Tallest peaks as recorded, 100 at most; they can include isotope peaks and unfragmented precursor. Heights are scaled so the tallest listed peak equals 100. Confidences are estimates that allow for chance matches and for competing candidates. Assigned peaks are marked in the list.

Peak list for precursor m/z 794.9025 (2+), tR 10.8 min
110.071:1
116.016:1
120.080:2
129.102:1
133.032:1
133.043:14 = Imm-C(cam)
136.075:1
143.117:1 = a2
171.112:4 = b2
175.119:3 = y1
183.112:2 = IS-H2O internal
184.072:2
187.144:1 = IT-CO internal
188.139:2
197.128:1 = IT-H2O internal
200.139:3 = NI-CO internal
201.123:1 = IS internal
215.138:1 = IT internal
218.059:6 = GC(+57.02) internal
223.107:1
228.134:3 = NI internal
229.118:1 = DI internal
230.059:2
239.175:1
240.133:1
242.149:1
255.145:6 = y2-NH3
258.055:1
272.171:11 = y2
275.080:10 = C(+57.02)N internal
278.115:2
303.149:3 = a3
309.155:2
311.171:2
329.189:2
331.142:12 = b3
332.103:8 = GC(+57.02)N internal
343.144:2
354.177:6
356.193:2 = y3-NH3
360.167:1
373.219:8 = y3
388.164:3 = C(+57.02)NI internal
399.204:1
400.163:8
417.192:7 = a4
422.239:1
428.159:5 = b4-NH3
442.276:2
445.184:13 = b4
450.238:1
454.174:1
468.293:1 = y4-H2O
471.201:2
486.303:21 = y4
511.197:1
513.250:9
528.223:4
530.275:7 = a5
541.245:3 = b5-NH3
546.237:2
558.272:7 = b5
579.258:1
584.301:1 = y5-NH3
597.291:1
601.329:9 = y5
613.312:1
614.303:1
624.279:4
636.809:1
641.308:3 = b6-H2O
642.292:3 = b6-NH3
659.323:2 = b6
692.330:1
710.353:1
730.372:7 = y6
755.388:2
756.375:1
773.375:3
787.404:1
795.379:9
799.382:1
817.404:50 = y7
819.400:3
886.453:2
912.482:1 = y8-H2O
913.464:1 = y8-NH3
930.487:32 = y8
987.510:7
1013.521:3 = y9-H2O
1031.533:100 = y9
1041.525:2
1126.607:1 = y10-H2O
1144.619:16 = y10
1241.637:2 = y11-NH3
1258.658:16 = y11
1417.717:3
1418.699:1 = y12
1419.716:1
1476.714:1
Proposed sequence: LGC(+57.02)NITISEDITPR 99%
Error: -1.4 ppm; Explained intensity: 78%; Backbone bonds with an ion: 12 of 13; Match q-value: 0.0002; Neutral mass: 1587.790 Da; Order not fixed by the main ion series: L1-G2

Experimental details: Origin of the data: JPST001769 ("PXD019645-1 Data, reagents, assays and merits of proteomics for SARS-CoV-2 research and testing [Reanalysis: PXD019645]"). The enzyme used for digestion was trypsin. Acquired on Orbitrap Fusion Lumos.